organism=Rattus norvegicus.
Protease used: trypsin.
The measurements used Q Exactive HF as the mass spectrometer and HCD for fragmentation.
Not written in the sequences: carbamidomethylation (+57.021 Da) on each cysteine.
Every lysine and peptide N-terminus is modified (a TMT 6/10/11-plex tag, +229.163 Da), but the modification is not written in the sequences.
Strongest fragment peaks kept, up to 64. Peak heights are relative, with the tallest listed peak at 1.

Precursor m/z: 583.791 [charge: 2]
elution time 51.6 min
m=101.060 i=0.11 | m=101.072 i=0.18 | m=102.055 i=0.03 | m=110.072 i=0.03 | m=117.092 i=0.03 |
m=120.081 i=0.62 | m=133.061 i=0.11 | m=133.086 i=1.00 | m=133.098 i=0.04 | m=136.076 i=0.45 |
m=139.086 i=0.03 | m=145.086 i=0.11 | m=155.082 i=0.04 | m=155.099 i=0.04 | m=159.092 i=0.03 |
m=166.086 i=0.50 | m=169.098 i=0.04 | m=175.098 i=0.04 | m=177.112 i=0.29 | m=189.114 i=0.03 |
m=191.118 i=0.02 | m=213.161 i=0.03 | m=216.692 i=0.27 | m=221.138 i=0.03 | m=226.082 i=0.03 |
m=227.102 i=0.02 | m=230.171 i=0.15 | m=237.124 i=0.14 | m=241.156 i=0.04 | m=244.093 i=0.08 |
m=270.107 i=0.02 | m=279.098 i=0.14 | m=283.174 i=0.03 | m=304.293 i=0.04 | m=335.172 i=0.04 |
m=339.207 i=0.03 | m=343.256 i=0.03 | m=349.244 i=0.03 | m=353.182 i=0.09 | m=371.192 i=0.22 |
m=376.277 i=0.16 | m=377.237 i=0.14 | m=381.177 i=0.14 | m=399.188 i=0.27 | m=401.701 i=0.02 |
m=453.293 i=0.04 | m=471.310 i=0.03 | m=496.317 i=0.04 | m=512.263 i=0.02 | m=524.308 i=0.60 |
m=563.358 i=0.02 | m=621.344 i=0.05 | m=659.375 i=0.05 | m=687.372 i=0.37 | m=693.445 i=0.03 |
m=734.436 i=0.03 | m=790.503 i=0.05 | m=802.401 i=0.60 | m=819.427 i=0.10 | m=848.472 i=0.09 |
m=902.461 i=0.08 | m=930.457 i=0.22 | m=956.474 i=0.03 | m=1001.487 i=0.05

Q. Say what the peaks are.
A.
- 166.086: y(1)+
- 237.124: y(2)+
- 377.237: b(1)+
- 524.308: b(2)+
- 687.372: b(3)+
- 802.401: b(4)+
- 930.457: b(5)+
- 1001.487: b(6)+
- 349.244: a(1)+
- 496.317: a(2)+
- 659.375: a(3)+
- 902.461: a(5)+
- 244.093: internal DQ
- 279.098: internal YD
- 101.072: imm(Q)
- 120.081: imm(F)
- 136.076: imm(Y)
- 230.171: tag ion

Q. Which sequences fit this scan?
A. FFYDQAF (0.98)

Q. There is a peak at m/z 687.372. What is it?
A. m/z: 687.372 | Ion: b(3)+ | Description: the first 3 residues (FFY), charge 1+

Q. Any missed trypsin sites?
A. No missed sites.